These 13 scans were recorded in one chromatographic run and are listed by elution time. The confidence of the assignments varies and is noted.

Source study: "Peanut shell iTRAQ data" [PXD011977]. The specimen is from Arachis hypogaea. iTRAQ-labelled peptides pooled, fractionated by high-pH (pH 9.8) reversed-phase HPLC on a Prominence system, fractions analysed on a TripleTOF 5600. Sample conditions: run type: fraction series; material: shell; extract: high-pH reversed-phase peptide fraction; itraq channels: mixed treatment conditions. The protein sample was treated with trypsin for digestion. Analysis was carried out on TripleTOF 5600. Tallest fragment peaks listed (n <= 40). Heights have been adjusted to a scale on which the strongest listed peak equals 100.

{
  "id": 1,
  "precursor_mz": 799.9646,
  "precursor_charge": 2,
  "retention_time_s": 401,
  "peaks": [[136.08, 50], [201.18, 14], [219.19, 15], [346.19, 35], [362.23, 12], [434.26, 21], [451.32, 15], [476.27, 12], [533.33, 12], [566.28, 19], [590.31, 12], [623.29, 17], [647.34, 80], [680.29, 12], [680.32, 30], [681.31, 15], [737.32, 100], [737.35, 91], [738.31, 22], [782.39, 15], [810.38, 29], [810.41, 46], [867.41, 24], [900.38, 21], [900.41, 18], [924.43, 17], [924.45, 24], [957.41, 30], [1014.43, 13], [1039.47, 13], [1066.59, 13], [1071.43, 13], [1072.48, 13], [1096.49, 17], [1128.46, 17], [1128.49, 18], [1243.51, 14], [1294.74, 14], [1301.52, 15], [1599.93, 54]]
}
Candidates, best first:
1. (+304.21)-EVSGQETIK(+304.21) - 0.60
2. none of these - 0.40
Labelled peaks:
451.32 y1
1066.59 y7
434.26 b1
533.33 b2

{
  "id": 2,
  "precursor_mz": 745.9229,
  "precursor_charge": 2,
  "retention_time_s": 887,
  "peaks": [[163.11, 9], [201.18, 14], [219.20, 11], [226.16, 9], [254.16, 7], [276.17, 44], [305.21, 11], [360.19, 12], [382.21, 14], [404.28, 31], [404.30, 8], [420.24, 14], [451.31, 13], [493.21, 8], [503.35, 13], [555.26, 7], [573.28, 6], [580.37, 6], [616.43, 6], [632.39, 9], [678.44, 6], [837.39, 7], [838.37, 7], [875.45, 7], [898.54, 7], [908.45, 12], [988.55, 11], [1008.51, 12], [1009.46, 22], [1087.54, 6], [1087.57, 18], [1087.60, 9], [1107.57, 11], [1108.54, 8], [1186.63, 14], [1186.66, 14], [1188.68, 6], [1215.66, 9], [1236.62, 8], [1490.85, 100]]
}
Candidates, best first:
1. (+304.21)-VVLSVSNPDTR - 0.90
Labelled peaks:
276.17 y2
1087.57 y10
404.28 b1
503.35 b2
616.43 b3
1490.85 p

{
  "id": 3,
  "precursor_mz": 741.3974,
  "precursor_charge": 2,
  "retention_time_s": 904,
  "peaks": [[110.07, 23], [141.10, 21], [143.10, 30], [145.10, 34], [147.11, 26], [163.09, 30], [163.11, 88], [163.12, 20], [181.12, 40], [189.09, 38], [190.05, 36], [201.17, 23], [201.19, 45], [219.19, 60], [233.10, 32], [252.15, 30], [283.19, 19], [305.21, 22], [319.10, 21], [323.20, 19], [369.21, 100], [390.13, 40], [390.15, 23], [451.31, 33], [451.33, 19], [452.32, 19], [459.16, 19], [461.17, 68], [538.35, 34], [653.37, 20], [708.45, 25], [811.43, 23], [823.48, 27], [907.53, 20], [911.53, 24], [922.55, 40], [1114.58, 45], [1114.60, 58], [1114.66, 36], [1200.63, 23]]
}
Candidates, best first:
1. (+42.01)-M(+15.99)EAAVVDVGTK(+304.21) - 0.99
Labelled peaks:
708.45 y4
823.48 y5
922.55 y6
190.05 b1
319.10 b2
461.17 b4
305.21 cleaved tag

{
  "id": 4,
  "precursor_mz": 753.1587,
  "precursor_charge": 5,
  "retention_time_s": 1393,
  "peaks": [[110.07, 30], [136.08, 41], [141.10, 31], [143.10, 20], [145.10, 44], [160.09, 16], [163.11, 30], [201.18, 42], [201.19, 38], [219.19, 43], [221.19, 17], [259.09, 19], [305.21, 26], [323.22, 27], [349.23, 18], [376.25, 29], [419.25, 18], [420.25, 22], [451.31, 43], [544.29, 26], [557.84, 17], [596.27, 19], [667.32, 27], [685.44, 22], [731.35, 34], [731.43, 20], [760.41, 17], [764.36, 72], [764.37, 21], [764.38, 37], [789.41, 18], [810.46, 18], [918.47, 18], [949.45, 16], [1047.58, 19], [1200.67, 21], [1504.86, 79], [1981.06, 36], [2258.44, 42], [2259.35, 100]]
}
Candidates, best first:
1. (+304.21)-DRC(+57.02)PDAYSYPK(+304.21)DDPTSLFTC(+57.02)PAGSNYR - 0.60
2. none of these - 0.40
Labelled peaks:
596.27 y5
667.32 y6
764.37 y7
420.25 b1
731.35 b13^3
136.08 imm(Y)

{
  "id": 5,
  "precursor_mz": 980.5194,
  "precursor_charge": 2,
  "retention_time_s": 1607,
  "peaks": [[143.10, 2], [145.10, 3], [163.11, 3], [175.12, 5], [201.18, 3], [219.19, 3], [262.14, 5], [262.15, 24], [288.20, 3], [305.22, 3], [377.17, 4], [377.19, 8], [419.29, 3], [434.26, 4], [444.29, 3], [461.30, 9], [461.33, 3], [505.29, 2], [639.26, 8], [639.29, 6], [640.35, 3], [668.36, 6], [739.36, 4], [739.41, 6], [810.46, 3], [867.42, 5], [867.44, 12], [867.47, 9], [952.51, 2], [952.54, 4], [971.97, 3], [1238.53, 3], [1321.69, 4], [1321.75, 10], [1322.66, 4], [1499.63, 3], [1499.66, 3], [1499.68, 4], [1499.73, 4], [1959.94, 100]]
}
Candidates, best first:
1. (+304.21)-RPPGYAFIDFDDSR - 0.90
Labelled peaks:
175.12 y1
262.15 y2
639.26 y5
1499.68 y13
971.97 p-17^2

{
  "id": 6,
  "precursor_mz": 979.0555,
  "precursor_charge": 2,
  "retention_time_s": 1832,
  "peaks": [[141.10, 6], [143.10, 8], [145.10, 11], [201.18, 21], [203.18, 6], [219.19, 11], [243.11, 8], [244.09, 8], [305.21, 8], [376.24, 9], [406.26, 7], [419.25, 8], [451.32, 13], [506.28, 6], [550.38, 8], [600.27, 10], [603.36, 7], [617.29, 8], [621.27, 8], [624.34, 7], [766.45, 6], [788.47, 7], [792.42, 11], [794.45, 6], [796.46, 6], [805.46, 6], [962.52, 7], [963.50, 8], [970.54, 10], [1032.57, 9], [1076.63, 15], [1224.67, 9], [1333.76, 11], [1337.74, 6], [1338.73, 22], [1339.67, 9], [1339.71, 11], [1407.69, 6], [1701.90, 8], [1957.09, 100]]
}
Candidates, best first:
1. (+304.21)-ALNAMNLEMDVK(+304.21) - 0.90
Labelled peaks:
451.32 y1
550.38 y2
796.46 y4
805.46 b5
1032.57 b7
1407.69 b10
970.54 p-17^2
1957.09 p

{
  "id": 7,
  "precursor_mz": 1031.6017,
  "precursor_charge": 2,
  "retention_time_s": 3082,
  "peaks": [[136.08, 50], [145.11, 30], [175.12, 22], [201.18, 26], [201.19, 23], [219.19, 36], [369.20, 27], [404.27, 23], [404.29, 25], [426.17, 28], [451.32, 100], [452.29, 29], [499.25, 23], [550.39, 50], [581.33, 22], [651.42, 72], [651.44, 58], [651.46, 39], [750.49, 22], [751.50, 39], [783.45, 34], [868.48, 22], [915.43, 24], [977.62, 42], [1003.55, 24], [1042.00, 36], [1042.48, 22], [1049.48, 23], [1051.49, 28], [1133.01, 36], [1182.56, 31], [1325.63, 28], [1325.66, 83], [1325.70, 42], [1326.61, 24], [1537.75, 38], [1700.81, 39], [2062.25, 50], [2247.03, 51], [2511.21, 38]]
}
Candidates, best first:
1. (+304.21)-VSAFSVLVGDNPVANLR - 0.60
2. (+304.21)-K(+304.21)HANNTITSVNVR - 0.15
3. none of these - 0.25
More than one peptide fits the precursor and some of the fragments.
Labelled peaks (top candidate):
175.12 y1
783.45 y7

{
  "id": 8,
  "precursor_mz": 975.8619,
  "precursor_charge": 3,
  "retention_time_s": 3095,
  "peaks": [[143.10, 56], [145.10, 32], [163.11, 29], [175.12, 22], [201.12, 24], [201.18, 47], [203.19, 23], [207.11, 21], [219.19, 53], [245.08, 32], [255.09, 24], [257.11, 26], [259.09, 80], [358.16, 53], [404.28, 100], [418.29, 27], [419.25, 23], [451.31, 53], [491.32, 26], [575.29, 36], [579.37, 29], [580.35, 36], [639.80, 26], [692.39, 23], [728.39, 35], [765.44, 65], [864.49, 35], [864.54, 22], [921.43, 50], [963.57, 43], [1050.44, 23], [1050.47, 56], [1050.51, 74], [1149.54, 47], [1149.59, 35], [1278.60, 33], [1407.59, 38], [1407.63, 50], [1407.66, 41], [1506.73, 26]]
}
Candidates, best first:
1. (+304.21)-VSGGSGGDEVEEVVDEIVVGEGAK(+304.21) - 0.90
Labelled peaks:
579.37 y3
765.44 y5
963.57 y7
404.28 b1
692.39 b5
1050.51 b9
1149.59 b10
1278.60 b11
1407.66 b12
1506.73 b13
358.16 int. EVE

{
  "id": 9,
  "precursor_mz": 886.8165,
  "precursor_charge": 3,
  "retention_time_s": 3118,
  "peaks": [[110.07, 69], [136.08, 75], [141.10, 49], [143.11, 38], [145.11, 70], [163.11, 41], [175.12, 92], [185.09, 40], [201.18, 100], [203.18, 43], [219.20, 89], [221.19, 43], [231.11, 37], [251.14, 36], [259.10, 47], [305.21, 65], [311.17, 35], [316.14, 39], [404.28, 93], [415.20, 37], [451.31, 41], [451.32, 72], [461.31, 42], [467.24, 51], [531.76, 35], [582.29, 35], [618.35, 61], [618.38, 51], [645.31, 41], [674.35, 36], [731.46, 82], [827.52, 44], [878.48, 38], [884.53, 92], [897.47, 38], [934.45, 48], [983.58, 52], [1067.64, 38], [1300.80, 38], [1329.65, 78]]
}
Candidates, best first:
1. (+304.21)-RPEMDEVVSMLEAIDTSK(+304.21) - 0.90
Labelled peaks:
451.32 y1
461.31 b1
467.24 b5^2
531.76 b6^2
674.35 b9^2
1329.65 b9-18
305.21 cleaved tag

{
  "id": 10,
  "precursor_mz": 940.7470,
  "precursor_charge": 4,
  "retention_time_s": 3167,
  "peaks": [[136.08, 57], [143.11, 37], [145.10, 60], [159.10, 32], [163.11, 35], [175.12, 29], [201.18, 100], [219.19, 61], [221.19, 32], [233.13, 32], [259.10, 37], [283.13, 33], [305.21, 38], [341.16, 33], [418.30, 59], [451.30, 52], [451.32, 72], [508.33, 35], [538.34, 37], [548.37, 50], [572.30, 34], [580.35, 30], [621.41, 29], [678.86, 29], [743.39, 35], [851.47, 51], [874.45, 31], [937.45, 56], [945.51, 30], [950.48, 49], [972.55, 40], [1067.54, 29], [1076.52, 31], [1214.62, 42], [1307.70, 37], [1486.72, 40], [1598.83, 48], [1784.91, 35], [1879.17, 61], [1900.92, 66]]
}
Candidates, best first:
1. (+304.21)-SVTLHDEGNVELWDLSSNFVFSENDIGK(+304.21) - 0.90
Labelled peaks:
451.32 y1
508.33 y2
621.41 y3
874.45 y13^2
572.30 b8^2
678.86 b10^2
743.39 b11^2
1598.83 b12
1784.91 b13
950.48 b14^2

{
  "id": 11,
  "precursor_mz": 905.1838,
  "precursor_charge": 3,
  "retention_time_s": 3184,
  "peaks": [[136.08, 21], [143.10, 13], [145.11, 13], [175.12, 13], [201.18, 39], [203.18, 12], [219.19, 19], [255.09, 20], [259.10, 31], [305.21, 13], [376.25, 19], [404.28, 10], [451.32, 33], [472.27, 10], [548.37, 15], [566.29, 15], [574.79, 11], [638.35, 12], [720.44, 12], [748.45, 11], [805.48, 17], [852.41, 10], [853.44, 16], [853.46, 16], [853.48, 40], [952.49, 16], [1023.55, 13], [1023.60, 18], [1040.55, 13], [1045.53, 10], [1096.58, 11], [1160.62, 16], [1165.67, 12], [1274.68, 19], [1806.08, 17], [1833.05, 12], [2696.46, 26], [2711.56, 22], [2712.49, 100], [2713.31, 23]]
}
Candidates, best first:
1. (+304.21)-AASTIGFFQVINHGIPPELLER - 0.90
Labelled peaks:
175.12 y1
853.48 y7
1023.60 y9
1160.62 y10
1274.68 y11
376.25 b1
748.45 b5
805.48 b6

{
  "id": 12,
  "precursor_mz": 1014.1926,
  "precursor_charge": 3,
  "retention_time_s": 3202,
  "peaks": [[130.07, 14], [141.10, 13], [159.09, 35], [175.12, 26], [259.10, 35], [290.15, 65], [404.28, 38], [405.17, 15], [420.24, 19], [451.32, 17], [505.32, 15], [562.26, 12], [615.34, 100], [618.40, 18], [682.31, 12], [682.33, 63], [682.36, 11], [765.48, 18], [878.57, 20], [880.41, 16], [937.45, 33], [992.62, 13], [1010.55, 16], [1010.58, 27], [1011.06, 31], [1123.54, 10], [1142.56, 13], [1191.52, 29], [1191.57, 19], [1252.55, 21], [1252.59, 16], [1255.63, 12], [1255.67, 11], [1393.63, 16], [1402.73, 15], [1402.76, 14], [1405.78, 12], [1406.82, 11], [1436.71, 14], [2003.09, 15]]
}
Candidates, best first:
1. (+304.21)-DFDPTGWELALVTTPSTDISSVNDR - 0.90
Labelled peaks:
175.12 y1
290.15 y2
420.24 b1
682.33 b3
937.45 b6
1123.54 b7
1252.59 b8
1436.71 b10
159.09 imm(W)

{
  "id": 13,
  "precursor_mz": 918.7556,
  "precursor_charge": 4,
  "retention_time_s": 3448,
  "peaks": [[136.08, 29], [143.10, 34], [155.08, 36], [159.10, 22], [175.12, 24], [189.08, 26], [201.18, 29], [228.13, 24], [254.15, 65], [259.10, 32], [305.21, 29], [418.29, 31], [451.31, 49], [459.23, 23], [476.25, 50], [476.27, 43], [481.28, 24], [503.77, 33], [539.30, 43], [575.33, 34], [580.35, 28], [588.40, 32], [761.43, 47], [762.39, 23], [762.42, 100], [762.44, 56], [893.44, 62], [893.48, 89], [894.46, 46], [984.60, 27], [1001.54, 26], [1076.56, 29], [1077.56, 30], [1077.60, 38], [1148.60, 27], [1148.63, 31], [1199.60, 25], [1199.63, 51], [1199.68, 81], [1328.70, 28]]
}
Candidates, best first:
1. (+304.21)-QTIDMLAALGMSDIPGVVQVEPTAVQQVPFGR - 0.90
Labelled peaks:
175.12 y1
575.33 y5
1001.54 y9
1199.63 y11
1328.70 y12
762.42 b4
893.48 b5
1077.60 b7
1148.63 b8
459.23 y4-17
254.15 int. PGV
481.28 int. PGVVQ
305.21 cleaved tag